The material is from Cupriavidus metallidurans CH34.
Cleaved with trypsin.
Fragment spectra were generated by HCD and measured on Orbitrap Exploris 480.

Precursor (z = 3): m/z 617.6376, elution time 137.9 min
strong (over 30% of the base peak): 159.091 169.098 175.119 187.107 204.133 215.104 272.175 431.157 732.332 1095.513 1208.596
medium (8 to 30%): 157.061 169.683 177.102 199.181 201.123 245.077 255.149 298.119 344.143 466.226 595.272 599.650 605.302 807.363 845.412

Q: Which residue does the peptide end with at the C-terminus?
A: It is lysine (K).

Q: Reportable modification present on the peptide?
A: None to report.

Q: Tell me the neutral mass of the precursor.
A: 1849.891 Da [(m/z − 1.00728) × 3].

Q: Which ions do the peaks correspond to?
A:
* 204.13 = y2
* 466.23 = y4
* 595.27 = y5
* 732.33 = y6
* 845.41 = y7
* 1095.51 = y9
* 1208.60 = y10
* 215.10 = b2
* 344.14 = b3
* 187.11 = a2
* 201.12 = internal LS
* 245.08 = internal DE
* 431.16 = internal DEW
* 159.09 = Imm-W

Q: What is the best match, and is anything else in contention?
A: VDEWLLSYLHEFDGK
Match probability: 0.99